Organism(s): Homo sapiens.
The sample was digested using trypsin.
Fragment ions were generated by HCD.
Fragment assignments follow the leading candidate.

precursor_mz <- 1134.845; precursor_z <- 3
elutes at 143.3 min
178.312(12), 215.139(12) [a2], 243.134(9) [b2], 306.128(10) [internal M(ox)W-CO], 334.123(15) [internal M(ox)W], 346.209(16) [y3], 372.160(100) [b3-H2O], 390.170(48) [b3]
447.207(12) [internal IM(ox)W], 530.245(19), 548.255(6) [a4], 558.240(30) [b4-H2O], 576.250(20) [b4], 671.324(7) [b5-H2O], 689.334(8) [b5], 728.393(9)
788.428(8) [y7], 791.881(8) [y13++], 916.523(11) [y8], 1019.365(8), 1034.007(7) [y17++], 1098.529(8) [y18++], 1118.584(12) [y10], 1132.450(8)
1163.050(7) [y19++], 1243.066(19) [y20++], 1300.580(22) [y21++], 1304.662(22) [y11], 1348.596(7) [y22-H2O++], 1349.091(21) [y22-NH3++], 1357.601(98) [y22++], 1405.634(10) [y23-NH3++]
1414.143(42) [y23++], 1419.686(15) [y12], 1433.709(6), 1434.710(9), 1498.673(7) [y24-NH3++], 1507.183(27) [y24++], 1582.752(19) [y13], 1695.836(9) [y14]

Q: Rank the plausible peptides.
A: EIM(ox)WINDC(cam)EEEELLYDWSDKNTNIAQK - 99%

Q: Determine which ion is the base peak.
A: m/z 372.160 is identified as b3-H2O, representing the first 3 residues (EIM), charge 1+ after loss of water.

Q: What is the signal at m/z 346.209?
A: Identity of m/z 346.209: y3 - the last 3 residues (AQK), charge 1+.

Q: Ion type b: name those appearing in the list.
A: b2, b3, b4 and b5.

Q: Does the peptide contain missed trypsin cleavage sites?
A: Uncut after K20; total 1.